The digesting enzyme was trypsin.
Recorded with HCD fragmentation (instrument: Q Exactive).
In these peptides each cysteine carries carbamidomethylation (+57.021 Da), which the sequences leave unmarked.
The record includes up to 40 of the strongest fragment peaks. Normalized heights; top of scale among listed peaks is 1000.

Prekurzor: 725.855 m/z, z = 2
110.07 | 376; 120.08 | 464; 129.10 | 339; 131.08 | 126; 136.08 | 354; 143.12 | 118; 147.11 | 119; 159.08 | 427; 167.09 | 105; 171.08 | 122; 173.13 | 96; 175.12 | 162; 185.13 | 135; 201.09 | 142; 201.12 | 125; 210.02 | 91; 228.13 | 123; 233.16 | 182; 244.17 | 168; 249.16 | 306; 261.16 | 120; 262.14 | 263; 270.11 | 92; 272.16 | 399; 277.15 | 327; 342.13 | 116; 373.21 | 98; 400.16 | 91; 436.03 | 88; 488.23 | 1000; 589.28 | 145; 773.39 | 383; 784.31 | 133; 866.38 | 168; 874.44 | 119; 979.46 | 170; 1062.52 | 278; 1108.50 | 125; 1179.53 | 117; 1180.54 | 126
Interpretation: SALAELNYTPEDK (confident, 99%)
Modifications: none
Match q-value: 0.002
Neutral mass: 1449.695 Da
Termini: one end was not made by the enzyme
Marked peaks: 147.11 y(1) | 262.14 y(2) | 488.23 y(4) | 589.28 y(5) | 866.38 y(7) | 979.46 y(8) | 1108.50 y(9) | 1179.53 y(10) | 159.08 b(2) | 272.16 b(3) | 129.10 y(1)-H2O | 131.08 a(2) | 244.17 a(3) | 185.13 internal AL | 201.09 internal AE | 228.13 internal LN | 342.13 internal PED | 136.08 Imm-Y | 1180.54 y(10) iso1